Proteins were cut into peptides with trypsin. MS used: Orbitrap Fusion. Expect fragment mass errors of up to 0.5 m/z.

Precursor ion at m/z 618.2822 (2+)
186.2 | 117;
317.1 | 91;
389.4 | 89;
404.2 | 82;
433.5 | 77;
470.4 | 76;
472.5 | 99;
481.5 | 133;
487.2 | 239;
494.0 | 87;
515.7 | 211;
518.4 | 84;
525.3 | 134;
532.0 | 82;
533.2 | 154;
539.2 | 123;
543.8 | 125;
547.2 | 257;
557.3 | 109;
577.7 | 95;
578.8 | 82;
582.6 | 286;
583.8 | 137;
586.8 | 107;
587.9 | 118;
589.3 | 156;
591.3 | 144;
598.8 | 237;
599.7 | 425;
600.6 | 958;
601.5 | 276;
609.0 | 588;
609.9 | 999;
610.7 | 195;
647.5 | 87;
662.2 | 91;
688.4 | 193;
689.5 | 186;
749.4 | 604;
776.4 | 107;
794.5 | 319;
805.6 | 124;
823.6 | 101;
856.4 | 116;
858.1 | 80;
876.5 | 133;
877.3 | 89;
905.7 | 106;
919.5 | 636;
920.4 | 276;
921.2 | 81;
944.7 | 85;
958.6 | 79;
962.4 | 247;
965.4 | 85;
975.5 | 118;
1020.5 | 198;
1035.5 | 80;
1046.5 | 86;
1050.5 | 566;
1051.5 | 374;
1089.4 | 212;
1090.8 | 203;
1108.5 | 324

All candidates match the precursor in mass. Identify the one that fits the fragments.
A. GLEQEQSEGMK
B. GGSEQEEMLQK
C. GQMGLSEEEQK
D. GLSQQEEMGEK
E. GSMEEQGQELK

Best fit: C
Matched b and y ions by option: 4 for A, 4 for B, 11 for C, 2 for D and 3 for E.

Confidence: 99%
Labelled peaks: b2 (186.2) | b3 (317.1) | y3 (404.2) | b5-NH3 (470.4) | b5 (487.2) | y4 (533.2) | b6-NH3 (557.3) | precursor-H2O 2+ (609.0) | y5 (662.2) | y6 (749.4) | y8 (919.5) | y8 13C (920.4) | y9 (1050.5) | y9 13C (1051.5) | b10 (1089.4)